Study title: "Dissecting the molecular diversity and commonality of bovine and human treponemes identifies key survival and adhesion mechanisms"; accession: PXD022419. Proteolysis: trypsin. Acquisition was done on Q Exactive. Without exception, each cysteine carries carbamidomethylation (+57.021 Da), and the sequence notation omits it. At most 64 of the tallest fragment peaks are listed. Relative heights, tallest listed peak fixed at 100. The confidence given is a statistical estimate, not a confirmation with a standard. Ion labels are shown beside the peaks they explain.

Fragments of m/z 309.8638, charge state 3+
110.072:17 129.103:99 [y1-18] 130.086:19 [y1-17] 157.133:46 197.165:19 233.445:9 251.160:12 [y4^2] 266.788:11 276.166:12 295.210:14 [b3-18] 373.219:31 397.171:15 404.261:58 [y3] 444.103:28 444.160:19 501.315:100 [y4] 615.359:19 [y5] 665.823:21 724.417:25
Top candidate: KLANPTRK (prob. 0.90)
PTMs: none
Elemental formula: C40H74N14O11
Theoretical neutral mass: 926.5661 Da
Precursor mass error: +3.7 ppm
Cleavages seen: 3 of 7
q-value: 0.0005
Protein match: Uncharacterized protein (FUT82_14265, A0A0B7GWS4)
Location: 295-302
Precursor neutral mass: 926.570 Da